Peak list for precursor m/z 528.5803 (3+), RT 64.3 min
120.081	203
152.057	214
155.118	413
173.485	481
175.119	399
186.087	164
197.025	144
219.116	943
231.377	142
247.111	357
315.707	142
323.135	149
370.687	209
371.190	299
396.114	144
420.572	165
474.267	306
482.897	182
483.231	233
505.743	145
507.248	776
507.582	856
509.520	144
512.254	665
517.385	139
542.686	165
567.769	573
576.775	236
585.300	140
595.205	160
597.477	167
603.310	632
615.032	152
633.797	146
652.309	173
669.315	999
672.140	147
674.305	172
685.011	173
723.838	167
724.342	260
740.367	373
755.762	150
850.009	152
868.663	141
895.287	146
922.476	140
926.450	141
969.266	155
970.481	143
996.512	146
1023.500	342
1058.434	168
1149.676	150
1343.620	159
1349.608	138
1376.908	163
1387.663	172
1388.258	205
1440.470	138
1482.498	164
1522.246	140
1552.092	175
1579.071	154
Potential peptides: {"M[Oxidation]VANEPWHEALDR": 0.99}
Modified residues: oxidation on M1
Intensity explained: 49%
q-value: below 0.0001
Source protein: Nudix hydrolase domain-containing protein (CHLRE_01g012300v5, A0A2K3E5P3)
Location: 153-165
Measured neutral mass: 1582.719 Da
Order not fixed by the main ion series: M1-V2, A10-D12
Peak assignments: 669.32 (y11^2), 219.12 (a2), 507.58 (precursor-CH4SO^3 isotope), 507.25 (precursor-CH4SO^3), 512.25 (y8^2), 603.31 (y5), 567.77 (y9-H2O^2), 175.12 (y1), 740.37 (y6), 247.11 (b2), 1023.50 (y8), 474.27 (y4), 576.78 (y9^2), 370.69 (y6^2), 633.80 (y10^2), 926.45 (y7), 585.30 (y5-H2O)

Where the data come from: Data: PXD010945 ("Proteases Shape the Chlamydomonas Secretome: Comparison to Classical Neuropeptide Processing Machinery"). The sample was sourced from Chlamydomonas reinhardtii. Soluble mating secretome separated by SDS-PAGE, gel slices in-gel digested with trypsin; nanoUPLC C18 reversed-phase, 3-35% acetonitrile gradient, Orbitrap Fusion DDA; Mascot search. Sample details: material: soluble secretome of mating gametes; extract: SDS-PAGE gel slice, tryptic digest. The peptides come from proteins digested with trypsin. Analysis was carried out on Orbitrap Fusion.